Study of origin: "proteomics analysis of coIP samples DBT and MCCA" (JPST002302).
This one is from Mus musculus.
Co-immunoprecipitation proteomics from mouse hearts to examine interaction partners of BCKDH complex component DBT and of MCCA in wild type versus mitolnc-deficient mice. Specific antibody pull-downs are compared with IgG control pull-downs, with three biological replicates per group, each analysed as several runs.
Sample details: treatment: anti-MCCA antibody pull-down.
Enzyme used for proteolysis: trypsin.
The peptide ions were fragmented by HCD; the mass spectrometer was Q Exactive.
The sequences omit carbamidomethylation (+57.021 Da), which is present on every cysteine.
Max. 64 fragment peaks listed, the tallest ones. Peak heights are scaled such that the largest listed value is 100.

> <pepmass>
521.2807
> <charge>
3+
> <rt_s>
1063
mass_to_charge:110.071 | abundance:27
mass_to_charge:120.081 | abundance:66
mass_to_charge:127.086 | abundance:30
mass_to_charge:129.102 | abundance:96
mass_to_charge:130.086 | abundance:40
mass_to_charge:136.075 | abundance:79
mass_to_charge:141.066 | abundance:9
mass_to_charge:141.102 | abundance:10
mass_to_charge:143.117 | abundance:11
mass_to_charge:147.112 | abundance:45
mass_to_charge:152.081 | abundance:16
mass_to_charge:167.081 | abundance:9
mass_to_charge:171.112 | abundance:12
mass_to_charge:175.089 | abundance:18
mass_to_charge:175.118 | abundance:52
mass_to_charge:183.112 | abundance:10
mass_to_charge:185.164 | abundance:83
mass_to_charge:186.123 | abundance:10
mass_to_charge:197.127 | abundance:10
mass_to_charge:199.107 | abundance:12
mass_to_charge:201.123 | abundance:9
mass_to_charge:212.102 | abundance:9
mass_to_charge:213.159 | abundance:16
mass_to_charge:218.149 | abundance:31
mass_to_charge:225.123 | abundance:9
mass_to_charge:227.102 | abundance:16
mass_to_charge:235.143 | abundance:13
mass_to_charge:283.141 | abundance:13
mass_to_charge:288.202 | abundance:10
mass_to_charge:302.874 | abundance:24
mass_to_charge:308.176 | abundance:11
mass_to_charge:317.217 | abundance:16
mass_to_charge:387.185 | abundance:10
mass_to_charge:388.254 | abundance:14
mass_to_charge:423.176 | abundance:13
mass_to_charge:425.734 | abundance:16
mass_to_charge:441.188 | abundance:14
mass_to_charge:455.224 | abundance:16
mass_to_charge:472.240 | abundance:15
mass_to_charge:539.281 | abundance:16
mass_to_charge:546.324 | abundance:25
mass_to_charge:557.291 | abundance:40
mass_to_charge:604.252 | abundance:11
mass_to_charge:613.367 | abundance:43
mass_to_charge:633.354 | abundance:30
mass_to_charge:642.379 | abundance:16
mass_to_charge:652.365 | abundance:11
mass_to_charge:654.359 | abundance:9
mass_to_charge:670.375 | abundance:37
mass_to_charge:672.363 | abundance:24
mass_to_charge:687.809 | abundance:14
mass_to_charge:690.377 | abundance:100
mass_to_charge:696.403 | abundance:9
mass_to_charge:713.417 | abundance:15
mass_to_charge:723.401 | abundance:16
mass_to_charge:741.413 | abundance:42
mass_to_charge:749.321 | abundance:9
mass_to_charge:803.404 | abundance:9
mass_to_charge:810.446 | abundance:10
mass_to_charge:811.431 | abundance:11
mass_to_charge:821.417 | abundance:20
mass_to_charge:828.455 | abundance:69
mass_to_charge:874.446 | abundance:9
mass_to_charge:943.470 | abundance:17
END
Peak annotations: y8 at 690.377, y1-H2O at 129.102, y1 at 147.112, b7 at 741.413, b5 at 557.291, y1-NH3 at 130.086, b6 at 670.375, y2 at 218.149, y7 at 633.354, y6 at 546.324, y8-H2O at 672.363, y9 at 821.417, b5-H2O at 539.281, a6 at 642.379, y3 at 317.217, b7-H2O at 723.401, a7 at 713.417, y4 at 388.254, b1 at 171.112, a1 at 143.117, b6-H2O at 652.365, y7-H2O 2+ at 308.176, b3 at 387.185, y10-H2O at 874.446, y9-H2O at 803.404, y2-NH3 at 201.123
Plausible peptides: {"[+42.0106]-KSEIGIAMGSGTAVAK": 0.90}
Modifications: acetylation on the N-terminus | Formula: C66H116N18O23S | Calculated monoisotopic mass: 1560.8181 Da | Intensity explained: 46% | Bonds covered: 12 of 15 | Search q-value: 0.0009 | Protein's organism: Mus musculus | Measured neutral mass: 1560.820 Da